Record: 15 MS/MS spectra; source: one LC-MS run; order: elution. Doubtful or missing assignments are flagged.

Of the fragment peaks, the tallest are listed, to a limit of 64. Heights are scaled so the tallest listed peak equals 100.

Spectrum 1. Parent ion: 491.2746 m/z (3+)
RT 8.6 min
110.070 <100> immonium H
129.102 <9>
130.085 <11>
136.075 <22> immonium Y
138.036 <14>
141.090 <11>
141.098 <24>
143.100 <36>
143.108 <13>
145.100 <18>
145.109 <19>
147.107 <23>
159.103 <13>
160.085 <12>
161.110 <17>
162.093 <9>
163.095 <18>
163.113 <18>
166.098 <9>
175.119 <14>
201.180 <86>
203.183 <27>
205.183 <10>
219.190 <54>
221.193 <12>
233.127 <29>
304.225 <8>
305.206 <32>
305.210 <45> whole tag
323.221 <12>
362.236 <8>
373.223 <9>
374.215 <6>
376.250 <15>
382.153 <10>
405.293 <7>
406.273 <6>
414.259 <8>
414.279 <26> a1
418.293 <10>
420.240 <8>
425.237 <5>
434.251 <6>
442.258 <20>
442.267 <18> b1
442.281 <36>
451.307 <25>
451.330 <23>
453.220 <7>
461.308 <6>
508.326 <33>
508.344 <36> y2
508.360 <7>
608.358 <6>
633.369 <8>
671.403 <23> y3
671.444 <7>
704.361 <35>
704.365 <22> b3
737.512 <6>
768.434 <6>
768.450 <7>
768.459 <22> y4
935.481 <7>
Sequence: [+304.2054]-HFDPYGK[+304.2054]
Posterior probability: 45%
Observed mass: 1470.802 Da

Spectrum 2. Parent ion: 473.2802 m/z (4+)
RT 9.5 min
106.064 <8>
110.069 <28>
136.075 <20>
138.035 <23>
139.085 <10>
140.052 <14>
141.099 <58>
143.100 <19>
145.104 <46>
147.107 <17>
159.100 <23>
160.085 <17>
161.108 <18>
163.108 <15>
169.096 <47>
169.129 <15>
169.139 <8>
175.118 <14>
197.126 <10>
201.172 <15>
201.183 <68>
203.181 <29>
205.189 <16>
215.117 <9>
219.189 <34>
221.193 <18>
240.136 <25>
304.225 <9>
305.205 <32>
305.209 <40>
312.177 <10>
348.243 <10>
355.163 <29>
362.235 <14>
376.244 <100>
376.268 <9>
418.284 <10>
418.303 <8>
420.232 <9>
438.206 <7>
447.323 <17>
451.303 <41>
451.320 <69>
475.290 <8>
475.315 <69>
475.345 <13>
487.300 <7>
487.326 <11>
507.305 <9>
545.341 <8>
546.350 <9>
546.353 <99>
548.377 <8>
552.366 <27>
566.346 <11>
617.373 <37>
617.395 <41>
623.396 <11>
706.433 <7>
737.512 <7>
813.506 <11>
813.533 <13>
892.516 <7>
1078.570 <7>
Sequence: not identified
Observed mass: 1889.092 Da

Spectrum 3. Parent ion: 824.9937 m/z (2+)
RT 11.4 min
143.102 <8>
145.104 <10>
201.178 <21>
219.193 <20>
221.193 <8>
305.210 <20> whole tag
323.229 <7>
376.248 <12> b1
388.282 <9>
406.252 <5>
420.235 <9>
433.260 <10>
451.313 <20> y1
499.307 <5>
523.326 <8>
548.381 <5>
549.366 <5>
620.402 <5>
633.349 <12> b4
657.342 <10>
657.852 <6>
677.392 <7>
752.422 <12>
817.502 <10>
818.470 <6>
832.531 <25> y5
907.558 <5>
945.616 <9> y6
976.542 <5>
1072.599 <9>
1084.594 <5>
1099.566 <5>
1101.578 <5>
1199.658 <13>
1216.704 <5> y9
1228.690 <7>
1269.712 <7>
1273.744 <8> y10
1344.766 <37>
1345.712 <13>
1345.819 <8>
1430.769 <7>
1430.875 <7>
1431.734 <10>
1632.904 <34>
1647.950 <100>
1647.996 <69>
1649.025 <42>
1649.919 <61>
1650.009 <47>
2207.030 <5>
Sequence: [+304.2054]-AGAEALPNAVK[+304.2054]
Posterior probability: 70%
Observed mass: 1647.973 Da

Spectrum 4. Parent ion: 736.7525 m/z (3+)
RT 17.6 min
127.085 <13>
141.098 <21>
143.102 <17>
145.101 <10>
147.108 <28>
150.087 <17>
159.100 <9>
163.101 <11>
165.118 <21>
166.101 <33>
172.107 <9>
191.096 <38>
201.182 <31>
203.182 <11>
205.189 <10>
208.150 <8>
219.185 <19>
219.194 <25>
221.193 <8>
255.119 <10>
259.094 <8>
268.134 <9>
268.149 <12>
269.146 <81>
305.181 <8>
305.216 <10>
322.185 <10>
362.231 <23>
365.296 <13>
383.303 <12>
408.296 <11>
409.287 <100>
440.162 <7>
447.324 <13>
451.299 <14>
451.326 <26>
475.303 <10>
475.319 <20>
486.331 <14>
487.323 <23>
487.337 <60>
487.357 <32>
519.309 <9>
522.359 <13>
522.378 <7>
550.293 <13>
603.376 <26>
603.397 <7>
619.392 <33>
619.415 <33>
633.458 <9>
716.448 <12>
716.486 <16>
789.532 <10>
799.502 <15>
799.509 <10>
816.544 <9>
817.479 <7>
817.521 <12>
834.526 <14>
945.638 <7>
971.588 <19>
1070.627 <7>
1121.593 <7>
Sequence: not identified
Observed mass: 2207.236 Da

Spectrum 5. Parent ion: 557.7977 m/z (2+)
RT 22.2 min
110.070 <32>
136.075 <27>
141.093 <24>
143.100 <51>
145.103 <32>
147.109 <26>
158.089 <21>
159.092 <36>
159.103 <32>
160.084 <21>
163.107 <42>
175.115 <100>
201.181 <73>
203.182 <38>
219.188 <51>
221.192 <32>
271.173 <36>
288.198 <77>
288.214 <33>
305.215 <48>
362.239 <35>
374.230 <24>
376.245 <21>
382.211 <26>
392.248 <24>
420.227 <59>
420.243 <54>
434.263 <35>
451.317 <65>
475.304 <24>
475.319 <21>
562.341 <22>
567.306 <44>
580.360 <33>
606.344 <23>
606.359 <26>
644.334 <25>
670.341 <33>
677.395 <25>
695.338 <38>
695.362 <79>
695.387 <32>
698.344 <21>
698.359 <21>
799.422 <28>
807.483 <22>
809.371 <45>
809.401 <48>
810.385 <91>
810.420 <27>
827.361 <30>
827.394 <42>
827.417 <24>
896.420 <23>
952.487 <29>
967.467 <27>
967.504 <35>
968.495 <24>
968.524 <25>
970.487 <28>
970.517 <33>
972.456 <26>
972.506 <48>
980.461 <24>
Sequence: not identified
Observed mass: 1113.581 Da

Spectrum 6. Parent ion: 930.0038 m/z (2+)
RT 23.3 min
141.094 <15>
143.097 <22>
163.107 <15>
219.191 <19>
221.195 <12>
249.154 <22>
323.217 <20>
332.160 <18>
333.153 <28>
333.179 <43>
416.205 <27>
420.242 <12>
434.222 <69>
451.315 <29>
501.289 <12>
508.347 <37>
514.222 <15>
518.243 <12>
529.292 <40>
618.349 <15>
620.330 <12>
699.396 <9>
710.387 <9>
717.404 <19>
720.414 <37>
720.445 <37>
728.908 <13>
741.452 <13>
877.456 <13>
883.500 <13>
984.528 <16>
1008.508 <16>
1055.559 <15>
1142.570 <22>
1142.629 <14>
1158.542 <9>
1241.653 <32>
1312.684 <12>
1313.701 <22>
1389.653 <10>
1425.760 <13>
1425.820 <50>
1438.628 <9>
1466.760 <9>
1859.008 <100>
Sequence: no confident match
Observed mass: 1857.993 Da

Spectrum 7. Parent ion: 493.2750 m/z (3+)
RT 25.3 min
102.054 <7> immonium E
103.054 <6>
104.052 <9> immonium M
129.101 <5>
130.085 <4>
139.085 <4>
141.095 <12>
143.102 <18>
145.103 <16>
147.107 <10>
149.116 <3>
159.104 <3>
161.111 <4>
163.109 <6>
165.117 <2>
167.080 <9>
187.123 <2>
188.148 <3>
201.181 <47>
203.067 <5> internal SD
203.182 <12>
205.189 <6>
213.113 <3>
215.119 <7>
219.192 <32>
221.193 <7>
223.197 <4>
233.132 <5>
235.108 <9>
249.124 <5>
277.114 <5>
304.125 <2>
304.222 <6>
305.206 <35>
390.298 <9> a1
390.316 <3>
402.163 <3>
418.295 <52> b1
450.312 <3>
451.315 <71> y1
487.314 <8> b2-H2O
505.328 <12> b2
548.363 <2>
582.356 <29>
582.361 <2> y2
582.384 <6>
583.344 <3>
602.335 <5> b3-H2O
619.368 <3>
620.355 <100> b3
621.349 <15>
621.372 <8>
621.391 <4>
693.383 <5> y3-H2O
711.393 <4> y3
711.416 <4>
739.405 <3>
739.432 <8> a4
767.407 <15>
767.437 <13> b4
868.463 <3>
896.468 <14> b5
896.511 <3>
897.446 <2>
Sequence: [+304.2054]-ISDFEMK[+304.2054]
Posterior probability: 90%
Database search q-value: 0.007
Observed mass: 1476.803 Da

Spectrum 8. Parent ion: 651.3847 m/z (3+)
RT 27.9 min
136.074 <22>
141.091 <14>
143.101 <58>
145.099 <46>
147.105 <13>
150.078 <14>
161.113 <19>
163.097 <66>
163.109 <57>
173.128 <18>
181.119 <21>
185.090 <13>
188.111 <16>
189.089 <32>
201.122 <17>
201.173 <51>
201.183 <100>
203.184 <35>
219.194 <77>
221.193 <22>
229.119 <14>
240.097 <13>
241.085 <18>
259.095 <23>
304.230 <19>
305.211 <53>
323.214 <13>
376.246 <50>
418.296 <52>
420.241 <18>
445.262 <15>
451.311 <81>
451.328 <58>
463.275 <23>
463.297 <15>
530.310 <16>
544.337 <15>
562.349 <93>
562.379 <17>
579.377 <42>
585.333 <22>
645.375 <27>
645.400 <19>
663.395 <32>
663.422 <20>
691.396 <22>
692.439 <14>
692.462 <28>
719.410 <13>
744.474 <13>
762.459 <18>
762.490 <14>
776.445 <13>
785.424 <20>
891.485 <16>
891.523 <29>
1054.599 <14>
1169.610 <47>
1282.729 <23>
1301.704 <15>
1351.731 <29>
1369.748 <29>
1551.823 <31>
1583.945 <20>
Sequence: unidentified
Observed mass: 1951.132 Da

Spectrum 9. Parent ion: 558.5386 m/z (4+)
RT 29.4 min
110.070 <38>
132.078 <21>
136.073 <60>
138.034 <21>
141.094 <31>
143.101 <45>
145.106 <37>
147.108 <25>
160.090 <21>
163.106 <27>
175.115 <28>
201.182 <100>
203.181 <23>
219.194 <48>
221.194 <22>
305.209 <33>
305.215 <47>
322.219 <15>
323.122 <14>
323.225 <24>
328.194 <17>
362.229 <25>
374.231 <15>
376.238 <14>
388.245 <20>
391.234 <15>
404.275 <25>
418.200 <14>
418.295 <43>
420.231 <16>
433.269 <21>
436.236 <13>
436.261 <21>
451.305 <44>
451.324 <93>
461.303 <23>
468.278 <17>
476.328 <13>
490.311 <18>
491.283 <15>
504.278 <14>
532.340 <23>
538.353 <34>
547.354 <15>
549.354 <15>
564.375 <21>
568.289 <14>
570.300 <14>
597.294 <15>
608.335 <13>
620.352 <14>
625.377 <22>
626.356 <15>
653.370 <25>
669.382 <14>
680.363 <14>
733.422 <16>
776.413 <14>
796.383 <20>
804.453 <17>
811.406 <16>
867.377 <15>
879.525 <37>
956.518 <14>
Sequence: unidentified
Observed mass: 2230.125 Da

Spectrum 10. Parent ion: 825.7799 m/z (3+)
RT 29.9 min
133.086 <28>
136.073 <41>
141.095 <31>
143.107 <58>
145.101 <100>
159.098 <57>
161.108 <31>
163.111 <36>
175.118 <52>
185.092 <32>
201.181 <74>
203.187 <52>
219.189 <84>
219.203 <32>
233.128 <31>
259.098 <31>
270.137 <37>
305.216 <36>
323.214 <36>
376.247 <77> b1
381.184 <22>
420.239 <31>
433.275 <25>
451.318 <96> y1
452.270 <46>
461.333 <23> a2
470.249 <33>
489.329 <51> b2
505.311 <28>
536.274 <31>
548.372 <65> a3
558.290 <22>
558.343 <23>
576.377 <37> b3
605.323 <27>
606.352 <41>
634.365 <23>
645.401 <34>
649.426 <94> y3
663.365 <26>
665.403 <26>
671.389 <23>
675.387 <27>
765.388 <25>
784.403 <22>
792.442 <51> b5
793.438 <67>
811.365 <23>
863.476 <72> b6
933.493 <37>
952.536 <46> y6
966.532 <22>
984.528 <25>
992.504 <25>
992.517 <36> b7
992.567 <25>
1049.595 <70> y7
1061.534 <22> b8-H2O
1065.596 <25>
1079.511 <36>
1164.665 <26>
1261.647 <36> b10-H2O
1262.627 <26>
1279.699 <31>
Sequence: [+304.2054]-ALSSEAESLSFPSSEPTK[+304.2054]
Posterior probability: 95%
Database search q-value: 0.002
Source protein: Allene oxide synthase (Ahy_A07g034371, A0A445CBQ5)
Observed mass: 2474.318 Da

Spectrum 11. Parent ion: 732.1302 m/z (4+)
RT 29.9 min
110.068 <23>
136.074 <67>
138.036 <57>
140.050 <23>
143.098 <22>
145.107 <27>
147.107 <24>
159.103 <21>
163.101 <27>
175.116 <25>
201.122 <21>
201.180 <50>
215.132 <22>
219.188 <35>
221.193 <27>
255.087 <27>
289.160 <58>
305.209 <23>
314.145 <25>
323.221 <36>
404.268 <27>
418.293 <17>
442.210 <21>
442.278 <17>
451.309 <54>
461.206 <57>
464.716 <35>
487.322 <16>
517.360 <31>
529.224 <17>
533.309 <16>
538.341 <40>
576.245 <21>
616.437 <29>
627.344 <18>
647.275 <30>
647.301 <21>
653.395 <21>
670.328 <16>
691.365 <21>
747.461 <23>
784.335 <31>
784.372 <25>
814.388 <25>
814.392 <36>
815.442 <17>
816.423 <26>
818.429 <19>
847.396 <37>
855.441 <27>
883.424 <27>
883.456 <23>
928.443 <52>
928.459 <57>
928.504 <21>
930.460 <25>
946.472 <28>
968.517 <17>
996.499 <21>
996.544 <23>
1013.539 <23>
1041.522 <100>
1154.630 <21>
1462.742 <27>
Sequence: none found
Observed mass: 2924.492 Da

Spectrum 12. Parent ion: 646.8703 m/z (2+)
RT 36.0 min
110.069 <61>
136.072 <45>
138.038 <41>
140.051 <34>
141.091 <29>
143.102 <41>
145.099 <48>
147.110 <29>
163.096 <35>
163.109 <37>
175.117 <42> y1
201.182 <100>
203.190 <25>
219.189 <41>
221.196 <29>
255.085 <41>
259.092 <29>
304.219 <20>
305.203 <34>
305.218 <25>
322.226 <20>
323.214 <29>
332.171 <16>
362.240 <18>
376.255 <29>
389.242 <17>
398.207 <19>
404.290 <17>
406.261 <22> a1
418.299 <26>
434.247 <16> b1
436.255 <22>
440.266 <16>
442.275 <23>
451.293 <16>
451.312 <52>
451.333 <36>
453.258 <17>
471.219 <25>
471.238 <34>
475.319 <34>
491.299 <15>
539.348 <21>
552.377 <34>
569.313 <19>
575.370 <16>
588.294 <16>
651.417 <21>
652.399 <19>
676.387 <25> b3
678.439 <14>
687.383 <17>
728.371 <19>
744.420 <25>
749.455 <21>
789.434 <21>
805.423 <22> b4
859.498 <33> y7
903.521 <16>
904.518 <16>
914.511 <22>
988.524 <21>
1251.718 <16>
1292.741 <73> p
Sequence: [+304.2054]-ELEEILSR
Posterior probability: 30%
Observed mass: 1291.726 Da

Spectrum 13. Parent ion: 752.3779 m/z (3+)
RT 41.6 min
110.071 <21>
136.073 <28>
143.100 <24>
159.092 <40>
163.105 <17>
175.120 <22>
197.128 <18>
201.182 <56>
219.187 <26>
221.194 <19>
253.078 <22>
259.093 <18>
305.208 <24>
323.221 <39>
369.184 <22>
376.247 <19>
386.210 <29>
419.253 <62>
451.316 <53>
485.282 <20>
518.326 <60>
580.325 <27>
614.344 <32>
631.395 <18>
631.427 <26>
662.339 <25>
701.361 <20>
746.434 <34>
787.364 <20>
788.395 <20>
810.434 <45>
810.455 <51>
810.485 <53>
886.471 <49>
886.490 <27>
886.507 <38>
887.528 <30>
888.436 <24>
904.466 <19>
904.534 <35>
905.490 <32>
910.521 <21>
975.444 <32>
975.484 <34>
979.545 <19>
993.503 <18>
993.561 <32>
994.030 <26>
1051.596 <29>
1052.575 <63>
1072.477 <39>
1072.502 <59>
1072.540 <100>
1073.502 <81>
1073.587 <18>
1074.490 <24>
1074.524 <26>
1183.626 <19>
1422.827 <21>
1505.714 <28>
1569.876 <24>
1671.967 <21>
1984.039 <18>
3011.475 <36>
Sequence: no peptide assigned
Observed mass: 2254.112 Da

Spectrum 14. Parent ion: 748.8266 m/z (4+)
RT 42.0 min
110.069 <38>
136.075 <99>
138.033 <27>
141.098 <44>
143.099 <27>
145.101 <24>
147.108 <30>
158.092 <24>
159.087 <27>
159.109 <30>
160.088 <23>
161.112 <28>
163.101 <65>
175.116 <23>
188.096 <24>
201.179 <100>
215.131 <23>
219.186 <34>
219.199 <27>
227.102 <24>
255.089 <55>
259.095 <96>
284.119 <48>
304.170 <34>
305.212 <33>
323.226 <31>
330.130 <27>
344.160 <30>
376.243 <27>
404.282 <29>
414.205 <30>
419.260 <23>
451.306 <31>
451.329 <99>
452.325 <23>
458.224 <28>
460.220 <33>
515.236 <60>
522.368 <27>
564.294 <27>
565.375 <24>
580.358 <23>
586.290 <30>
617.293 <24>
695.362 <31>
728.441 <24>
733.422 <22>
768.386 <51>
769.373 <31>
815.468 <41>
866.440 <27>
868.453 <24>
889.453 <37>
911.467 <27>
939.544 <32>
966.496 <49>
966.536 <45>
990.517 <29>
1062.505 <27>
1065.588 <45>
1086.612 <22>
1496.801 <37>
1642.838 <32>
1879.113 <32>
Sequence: no peptide assigned
Observed mass: 2991.277 Da

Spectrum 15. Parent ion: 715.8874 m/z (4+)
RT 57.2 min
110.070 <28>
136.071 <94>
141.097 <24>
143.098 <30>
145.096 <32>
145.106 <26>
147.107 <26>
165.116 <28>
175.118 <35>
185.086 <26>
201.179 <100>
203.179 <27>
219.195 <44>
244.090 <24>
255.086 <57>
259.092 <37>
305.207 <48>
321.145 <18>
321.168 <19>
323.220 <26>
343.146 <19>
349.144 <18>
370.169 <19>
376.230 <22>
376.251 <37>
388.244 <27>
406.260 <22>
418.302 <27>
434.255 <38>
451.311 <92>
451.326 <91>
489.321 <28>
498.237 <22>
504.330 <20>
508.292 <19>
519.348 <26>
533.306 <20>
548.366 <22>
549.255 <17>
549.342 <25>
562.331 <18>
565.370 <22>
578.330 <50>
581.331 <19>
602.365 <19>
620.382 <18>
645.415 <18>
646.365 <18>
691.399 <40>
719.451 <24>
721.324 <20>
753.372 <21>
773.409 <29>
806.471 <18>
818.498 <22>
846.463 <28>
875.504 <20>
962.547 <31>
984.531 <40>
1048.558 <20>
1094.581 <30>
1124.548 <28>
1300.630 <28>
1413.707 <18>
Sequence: unknown
Observed mass: 2859.520 Da

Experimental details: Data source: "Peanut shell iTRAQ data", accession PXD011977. In terms of species, the sample is from Arachis hypogaea. Sample conditions: run type: fraction series; material: shell; extract: high-pH reversed-phase peptide fraction; itraq channels: mixed treatment conditions. The digesting enzyme was trypsin. The mass spectrometer used for acquisition was TripleTOF 5600.